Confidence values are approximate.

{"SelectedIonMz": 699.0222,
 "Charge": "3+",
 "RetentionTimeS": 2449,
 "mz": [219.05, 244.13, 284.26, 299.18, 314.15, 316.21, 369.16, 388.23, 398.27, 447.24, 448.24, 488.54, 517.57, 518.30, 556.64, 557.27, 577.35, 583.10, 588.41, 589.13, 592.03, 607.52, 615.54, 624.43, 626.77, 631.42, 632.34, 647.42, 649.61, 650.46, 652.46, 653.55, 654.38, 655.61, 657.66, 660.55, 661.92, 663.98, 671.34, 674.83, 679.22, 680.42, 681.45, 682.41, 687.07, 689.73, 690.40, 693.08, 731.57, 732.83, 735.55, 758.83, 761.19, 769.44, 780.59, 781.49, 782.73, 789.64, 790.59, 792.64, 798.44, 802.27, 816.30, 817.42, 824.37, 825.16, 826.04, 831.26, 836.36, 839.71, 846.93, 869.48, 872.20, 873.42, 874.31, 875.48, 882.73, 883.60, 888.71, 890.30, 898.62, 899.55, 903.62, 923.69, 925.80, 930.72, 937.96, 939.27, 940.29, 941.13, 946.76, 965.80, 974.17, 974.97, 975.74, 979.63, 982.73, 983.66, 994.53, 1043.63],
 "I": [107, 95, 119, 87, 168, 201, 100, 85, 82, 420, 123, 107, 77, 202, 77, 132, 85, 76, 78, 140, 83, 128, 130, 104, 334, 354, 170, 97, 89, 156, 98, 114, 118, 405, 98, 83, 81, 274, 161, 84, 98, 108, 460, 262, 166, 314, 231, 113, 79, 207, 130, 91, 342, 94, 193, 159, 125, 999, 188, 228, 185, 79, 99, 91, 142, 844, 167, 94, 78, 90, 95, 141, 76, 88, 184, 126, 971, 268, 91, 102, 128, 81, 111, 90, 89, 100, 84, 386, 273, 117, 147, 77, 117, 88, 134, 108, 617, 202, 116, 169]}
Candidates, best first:
#1 MSLDAGGHLTHGFRPNISGK | 99%
Modified residues: none
Chemical formula: C90H143N29O27S
Calculated monoisotopic mass: 2094.0429 Da
Explained intensity: 41%
Backbone bonds with an ion: 10 of 19
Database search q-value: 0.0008
Protein match: Serine hydroxymethyltransferase (glyA, U1FBK2)
Position in protein: 170-189
Taxon: Cutibacterium granulosum
Measured neutral mass: 2094.045 Da
Peak annotations: 219.05 -> b2, 447.24 -> b4, 448.24 -> b4 iso1, 518.30 -> y5 or b5, 557.27 -> b6-18 or y10^2, 607.52 -> y11^2, 615.54 -> y6, 626.77 -> y18^3, 631.42 -> b18^3, 655.61 -> y19^3, 663.98 -> y12^2, 761.19 -> y14^2, 769.44 -> b8, 789.64 -> y15^2 or b15^2, 825.16 -> y16^2, 882.73 -> y17^2, 939.27 -> y18^2, 946.76 -> b18^2, 975.74 -> y9, 982.73 -> y19^2

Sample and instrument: The material is from Cutibacterium granulosum DSM 20700. Enzyme: trypsin. Measured on Orbitrap Fusion Lumos (CID). Fragments were measured at unit resolution, so match them within 0.5 m/z.